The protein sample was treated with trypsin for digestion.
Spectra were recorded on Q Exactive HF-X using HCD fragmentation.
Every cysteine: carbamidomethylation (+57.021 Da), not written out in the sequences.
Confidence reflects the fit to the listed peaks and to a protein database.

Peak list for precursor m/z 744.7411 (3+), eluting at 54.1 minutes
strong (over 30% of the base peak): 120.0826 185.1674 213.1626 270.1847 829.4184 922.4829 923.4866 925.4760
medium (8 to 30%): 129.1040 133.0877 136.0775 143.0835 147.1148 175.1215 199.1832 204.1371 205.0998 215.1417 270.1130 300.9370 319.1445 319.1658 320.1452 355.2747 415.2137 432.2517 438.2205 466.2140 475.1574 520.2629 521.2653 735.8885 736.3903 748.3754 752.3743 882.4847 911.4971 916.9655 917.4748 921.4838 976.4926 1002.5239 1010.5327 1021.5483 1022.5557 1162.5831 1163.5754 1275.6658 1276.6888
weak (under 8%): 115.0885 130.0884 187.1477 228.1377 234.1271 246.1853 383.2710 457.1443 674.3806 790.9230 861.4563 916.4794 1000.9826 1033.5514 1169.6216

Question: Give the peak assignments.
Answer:
147.1148 → y1
204.1371 → y2
319.1658 → y3
432.2517 → y4
674.3806 → y6
1002.5239 → y9
790.9230 → y14^2
925.4760 → y17^2
1010.5327 → y19^2
213.1626 → b2
270.1847 → b3
383.2710 → b4
129.1040 → y1-H2O
130.0884 → y1-NH3
1275.6658 → y11-H2O
916.9655 → y17-NH3^2
185.1674 → a2
355.2747 → a4
270.1130 → int(PGD)
136.0775 → immonium Y
917.4748 → y17-NH3^2 iso1

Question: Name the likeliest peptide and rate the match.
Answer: VIGLPGDSISYKNDVLEIN(+0.98)GK [very high, 99%]